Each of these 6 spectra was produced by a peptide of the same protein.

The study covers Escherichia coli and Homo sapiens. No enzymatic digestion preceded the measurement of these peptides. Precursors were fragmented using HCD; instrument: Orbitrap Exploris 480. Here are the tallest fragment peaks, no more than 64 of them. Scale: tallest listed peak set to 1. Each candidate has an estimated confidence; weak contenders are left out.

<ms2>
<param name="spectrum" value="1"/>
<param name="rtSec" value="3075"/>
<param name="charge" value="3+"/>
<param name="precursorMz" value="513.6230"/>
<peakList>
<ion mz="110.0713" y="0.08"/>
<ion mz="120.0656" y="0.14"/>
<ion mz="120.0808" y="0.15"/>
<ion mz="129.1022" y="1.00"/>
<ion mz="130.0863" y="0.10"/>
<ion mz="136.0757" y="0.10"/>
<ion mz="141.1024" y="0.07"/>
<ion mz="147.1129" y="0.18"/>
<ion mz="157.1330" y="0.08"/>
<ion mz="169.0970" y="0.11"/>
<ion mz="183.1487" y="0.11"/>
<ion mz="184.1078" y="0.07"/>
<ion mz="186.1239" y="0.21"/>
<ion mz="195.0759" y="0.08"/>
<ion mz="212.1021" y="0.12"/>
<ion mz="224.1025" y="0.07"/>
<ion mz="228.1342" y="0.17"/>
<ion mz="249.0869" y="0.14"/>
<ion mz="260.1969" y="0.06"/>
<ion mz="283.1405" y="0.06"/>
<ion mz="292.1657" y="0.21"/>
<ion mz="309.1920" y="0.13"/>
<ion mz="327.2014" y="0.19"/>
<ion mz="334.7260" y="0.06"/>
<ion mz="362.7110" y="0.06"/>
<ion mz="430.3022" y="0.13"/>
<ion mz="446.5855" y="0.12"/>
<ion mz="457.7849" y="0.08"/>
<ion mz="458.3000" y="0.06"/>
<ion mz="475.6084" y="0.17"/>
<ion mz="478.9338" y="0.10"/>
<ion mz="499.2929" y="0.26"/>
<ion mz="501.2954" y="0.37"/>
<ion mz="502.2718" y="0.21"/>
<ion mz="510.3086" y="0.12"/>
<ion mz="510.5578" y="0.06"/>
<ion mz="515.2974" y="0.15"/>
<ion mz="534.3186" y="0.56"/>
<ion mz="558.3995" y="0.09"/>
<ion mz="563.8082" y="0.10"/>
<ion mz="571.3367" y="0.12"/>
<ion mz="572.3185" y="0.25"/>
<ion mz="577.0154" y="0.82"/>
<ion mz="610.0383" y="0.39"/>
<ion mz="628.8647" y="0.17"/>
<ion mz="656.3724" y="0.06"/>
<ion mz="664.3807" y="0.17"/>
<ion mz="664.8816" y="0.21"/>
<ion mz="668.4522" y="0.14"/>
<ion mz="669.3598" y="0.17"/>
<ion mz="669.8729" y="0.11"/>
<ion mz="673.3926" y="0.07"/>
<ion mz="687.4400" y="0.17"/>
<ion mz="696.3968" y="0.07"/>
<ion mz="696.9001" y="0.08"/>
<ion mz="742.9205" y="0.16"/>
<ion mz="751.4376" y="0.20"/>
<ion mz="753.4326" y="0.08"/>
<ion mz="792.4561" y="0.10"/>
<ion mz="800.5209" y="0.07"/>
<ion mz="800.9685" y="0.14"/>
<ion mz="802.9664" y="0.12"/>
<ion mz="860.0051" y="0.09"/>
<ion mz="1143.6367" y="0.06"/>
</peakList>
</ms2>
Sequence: NPALNDNLEKGLLK 0.99
Labelled peaks: y1 = 147.1129, y2 = 260.1969, y4 = 430.3022, y5 = 558.3995, y6 = 687.4400, y7 = 800.5209, y8^2 = 457.7849, y9^2 = 515.2974, y10 = 1143.6367, y10^2 = 572.3185, y11^2 = 628.8647, y12^2 = 664.3807, y13^3 = 475.6084, b2 = 212.1021, b3 = 283.1405, y1-18 = 129.1022, y1-17 = 130.0863, y10-17^2 = 563.8082, b2-17 = 195.0759, a2 = 184.1078, y12^2 isotope = 664.8816

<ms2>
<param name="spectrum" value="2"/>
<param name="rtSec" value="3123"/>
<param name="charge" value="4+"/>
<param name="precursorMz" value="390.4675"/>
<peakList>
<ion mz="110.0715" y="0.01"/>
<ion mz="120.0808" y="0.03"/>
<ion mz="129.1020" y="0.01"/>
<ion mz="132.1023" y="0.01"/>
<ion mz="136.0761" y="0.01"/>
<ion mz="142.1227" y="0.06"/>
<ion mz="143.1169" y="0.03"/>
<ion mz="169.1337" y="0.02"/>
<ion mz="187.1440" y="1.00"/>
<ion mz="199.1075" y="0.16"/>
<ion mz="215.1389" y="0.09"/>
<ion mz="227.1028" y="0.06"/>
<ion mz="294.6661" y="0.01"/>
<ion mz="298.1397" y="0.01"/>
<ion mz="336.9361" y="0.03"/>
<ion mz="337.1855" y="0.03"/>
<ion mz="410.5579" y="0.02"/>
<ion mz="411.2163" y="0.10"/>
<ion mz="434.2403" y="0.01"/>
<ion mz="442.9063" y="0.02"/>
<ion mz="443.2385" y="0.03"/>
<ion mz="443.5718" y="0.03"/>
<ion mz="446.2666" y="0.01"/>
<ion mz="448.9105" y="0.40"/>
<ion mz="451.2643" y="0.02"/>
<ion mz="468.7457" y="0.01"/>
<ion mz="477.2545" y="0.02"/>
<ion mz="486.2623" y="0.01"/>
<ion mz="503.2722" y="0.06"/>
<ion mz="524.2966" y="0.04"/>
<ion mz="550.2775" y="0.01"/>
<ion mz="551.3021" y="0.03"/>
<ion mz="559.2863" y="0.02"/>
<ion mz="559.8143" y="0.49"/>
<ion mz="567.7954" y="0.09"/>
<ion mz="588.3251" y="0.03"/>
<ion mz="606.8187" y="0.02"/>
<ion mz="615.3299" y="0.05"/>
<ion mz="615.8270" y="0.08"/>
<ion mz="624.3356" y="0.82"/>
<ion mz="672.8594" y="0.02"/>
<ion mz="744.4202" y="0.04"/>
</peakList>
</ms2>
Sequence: TIPEAFRGVHRYL 0.99
Labelled peaks: y1 = 132.1023, y3 = 451.2643, y4 = 588.3251, y4^2 = 294.6661, y6 = 744.4202, y8^2 = 524.2966, y9^2 = 559.8143, y10^2 = 624.3356, y11^2 = 672.8594, y11^3 = 448.9105, y11^4 = 336.9361, b2 = 215.1389, y3-17 = 434.2403, y9-17^2 = 551.3021, y10-18^2 = 615.3299, y10-17^2 = 615.8270, a2 = 187.1440, int(PE-28) = 199.1075, int(PE) = 227.1028, int(PEA) = 298.1397, Imm-H = 110.0715, Imm-F = 120.0808, Imm-Y = 136.0761, y11^4 isotope = 337.1855

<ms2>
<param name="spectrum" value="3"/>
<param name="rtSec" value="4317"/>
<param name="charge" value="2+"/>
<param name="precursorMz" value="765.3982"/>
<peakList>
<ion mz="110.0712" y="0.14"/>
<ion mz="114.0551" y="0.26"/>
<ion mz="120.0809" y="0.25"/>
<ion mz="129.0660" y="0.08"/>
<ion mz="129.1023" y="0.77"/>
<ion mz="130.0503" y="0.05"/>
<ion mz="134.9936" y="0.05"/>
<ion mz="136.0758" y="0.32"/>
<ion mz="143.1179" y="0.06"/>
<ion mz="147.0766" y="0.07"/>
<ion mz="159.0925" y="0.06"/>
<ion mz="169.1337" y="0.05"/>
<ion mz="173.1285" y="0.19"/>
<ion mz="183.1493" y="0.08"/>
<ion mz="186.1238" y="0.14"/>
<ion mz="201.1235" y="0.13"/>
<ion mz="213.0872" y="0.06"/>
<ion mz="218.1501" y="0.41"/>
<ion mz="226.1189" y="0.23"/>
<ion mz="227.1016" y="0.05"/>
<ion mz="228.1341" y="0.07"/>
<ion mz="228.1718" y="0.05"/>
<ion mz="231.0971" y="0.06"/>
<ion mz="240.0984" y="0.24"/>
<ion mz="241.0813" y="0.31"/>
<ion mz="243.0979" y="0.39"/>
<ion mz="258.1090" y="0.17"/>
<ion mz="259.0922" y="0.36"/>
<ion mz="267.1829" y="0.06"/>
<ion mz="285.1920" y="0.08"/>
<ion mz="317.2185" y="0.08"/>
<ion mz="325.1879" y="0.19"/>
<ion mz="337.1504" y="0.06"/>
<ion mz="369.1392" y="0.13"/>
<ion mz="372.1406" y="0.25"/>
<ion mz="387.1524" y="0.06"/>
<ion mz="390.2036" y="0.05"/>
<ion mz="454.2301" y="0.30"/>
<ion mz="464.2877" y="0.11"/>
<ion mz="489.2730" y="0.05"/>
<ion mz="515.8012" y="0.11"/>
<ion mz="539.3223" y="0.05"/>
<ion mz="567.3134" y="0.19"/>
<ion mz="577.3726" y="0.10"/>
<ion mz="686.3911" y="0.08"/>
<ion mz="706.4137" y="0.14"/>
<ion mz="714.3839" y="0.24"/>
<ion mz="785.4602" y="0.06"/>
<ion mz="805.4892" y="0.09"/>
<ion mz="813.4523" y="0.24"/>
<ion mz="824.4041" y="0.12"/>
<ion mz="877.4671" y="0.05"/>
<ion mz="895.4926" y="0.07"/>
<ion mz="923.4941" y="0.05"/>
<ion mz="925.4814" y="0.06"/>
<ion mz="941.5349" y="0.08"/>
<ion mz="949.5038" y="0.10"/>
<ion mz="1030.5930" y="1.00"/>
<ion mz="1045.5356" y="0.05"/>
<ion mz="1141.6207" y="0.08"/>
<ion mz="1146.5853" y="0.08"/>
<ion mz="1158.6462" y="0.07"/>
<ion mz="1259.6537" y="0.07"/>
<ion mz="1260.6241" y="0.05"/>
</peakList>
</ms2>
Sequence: (ac)-AEEQPQVELFVKA 0.99
Labelled peaks: y2 = 218.1501, y3 = 317.2185, y4 = 464.2877, y5 = 577.3726, y6 = 706.4137, y7 = 805.4892, y9 = 1030.5930, y9^2 = 515.8012, y10 = 1158.6462, b1 = 114.0551, b2 = 243.0979, b3 = 372.1406, y2-17 = 201.1235, y10-17 = 1141.6207, int(PQV) = 325.1879, int(EEQ-18) = 369.1392, int(EEQ) = 387.1524, int(ELF) = 390.2036, int(PQVE) = 454.2301, int(VELF) = 489.2730, int(PQVEL) = 567.3134, int(PQVELF) = 714.3839, Imm-F = 120.0809

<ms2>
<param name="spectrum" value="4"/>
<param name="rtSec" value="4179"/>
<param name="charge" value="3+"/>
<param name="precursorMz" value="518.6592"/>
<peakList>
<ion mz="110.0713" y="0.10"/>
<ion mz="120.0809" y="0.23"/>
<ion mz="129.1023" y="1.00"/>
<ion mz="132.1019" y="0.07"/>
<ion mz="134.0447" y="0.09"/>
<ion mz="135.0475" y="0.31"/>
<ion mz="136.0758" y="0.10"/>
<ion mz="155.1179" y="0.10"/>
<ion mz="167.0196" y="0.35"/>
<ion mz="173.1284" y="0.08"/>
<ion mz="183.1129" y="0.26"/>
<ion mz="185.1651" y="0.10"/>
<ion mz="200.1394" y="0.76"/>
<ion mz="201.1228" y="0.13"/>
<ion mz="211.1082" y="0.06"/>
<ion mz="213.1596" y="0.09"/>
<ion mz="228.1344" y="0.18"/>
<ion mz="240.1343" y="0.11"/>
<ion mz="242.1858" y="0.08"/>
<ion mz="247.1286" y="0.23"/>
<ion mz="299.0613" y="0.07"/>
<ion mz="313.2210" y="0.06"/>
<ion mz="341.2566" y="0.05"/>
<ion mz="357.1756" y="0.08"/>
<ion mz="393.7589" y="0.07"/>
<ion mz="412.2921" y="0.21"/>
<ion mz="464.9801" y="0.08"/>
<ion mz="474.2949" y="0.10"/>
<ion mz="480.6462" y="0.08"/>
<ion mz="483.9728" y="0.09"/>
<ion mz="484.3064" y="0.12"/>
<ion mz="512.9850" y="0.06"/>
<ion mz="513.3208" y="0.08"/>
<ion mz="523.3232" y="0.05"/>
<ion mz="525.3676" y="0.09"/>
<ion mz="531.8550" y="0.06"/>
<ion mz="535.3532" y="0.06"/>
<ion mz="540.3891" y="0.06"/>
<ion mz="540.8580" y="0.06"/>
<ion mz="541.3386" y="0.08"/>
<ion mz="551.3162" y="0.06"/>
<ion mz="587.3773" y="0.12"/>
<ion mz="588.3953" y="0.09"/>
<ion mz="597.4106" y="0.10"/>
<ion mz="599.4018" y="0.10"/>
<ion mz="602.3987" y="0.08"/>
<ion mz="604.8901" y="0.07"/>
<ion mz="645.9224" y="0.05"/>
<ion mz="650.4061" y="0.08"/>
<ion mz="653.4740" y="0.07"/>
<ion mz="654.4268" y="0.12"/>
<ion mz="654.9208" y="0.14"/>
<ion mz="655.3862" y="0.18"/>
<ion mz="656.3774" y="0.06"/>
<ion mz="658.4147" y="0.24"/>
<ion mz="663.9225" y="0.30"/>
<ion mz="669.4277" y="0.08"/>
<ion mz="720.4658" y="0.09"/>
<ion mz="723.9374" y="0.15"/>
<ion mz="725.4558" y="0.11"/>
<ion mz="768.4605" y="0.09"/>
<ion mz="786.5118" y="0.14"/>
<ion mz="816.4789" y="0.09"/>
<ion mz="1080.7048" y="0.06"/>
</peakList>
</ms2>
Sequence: NLEKGLLKALKVLD 0.99
Labelled peaks: y1 = 134.0447, y2 = 247.1286, y4 = 474.2949, y5 = 587.3773, y6 = 658.4147, y7 = 786.5118, y7^2 = 393.7589, y10^2 = 535.3532, y11^2 = 599.4018, y12^2 = 663.9225, y13^2 = 720.4658, y13^3 = 480.6462, b2 = 228.1344, b3 = 357.1756, b6 = 655.3862, b7 = 768.4605, b9^2 = 484.3064, b11^2 = 604.8901, b12^2 = 654.4268, y12-18^2 = 654.9208, b2-17 = 211.1082, a2 = 200.1394, p-17^3 = 512.9850, int(LKV) = 341.2566, int(KGLL) = 412.2921, p-17^3 isotope = 513.3208

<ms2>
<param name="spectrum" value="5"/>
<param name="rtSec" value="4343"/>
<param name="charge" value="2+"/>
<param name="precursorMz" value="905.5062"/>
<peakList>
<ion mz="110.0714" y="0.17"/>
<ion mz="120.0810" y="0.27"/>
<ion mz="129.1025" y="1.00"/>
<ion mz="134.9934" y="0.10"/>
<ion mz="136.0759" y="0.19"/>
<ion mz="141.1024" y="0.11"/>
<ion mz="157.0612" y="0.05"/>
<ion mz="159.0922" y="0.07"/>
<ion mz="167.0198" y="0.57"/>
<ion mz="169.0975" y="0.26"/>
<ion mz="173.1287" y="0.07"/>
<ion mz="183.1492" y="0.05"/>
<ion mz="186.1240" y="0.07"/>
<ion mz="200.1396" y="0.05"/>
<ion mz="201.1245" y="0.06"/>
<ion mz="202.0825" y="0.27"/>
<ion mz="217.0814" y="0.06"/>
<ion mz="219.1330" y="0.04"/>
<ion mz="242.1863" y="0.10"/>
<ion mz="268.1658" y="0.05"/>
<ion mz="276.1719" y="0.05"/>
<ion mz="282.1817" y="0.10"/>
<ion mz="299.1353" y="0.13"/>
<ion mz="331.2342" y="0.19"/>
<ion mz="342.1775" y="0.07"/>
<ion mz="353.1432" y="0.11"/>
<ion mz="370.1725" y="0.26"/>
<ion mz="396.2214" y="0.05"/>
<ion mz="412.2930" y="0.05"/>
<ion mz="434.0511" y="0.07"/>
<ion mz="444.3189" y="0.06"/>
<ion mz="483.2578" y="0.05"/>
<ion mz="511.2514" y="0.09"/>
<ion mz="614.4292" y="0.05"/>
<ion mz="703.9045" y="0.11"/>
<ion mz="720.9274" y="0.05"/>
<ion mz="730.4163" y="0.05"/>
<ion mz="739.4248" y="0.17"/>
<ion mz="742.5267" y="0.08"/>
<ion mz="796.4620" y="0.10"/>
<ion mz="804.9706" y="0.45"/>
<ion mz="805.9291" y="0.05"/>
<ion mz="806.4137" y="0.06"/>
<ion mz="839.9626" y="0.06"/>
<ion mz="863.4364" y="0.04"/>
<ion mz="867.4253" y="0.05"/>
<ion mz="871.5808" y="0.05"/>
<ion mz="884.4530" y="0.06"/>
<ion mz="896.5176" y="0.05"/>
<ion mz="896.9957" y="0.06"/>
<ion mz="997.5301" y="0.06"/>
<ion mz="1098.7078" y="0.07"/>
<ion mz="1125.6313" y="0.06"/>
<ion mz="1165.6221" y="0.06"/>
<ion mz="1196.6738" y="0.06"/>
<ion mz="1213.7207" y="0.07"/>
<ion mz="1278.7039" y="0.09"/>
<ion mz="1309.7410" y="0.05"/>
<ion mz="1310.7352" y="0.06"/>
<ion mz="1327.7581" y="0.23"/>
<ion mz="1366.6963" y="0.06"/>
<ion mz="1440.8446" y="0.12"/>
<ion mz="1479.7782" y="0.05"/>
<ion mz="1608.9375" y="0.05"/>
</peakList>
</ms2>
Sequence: SNPALNDNLEKGLLKAL 0.99
Labelled peaks: y3 = 331.2342, y4 = 444.3189, y6 = 614.4292, y7 = 742.5267, y11 = 1213.7207, y12 = 1327.7581, y13 = 1440.8446, y13^2 = 720.9274, y15 = 1608.9375, y15^2 = 804.9706, b2 = 202.0825, b3 = 299.1353, b4 = 370.1725, b5 = 483.2578, b13 = 1366.6963, b14 = 1479.7782, b16^2 = 839.9626, y12-18 = 1309.7410, y12-17 = 1310.7352, y15-17^2 = 796.4620, b4-17 = 353.1432, a4 = 342.1775, p-17^2 = 896.9957, int(PAL) = 282.1817, int(KGLL) = 412.2930, int(PALND) = 511.2514

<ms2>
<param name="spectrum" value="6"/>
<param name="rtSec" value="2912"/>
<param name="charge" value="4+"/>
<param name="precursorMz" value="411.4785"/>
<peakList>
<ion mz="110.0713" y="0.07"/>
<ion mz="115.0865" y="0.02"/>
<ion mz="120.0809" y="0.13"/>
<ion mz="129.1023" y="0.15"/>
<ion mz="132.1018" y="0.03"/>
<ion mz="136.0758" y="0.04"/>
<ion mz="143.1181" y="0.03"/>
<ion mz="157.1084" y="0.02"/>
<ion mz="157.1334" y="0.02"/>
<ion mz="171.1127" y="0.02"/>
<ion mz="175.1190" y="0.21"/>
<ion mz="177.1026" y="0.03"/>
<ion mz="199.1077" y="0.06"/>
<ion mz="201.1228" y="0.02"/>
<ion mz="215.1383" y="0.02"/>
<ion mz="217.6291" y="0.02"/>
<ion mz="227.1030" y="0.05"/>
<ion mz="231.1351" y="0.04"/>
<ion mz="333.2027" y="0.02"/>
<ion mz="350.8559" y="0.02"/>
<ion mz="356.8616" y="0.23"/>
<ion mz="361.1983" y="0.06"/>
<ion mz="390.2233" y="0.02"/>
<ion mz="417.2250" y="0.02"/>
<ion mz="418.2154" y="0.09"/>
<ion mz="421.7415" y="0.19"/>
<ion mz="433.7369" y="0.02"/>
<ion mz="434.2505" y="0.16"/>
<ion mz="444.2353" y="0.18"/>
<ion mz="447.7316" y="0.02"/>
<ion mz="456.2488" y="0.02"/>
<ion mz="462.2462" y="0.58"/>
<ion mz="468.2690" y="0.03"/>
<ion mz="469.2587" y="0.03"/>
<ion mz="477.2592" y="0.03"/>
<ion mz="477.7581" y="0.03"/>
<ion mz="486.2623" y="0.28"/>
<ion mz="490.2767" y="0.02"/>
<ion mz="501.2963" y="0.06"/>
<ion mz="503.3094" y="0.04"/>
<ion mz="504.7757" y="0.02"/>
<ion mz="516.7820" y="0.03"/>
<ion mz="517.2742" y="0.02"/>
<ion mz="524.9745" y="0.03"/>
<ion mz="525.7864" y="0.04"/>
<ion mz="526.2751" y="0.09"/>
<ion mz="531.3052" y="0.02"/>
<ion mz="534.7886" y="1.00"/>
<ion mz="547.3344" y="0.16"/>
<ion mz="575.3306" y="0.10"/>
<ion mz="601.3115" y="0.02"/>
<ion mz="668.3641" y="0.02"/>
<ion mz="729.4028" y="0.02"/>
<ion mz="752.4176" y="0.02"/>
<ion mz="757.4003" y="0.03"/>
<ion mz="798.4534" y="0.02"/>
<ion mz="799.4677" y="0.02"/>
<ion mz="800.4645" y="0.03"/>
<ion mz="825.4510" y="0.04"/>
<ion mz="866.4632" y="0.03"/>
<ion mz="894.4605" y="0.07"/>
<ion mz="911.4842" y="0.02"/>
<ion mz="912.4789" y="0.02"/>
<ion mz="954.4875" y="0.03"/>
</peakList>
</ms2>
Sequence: RGFTIPEAFRGVHR 0.99
Labelled peaks: y1 = 175.1190, y4 = 468.2690, y7^2 = 421.7415, y8^2 = 486.2623, y9^2 = 534.7886, y9^3 = 356.8616, y12^3 = 477.2592, b3 = 361.1983, b4 = 462.2462, b5 = 575.3306, y1-18 = 157.1084, y7-17 = 825.4510, y8-17 = 954.4875, y9-18^2 = 525.7864, y9-17^2 = 526.2751, b4-18 = 444.2353, a3 = 333.2027, a4 = 434.2505, a5 = 547.3344, int(PE-28) = 199.1077, int(TI) = 215.1383, int(PE) = 227.1030, int(PEAFR) = 601.3115, Imm-H = 110.0713, Imm-F = 120.0809

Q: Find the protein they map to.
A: Chloride intracellular channel protein 1 (CLIC1, O00299, Homo sapiens).

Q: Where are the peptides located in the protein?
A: AEEQPQVELFVKA (2-14), SNPALNDNLEKGLLKAL (121-137), NPALNDNLEKGLLK (122-135), NLEKGLLKALKVLD (128-141), RGFTIPEAFRGVHR (195-208), TIPEAFRGVHRYL (198-210).

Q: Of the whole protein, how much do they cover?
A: They account for 50 of the protein's 241 residues (21%).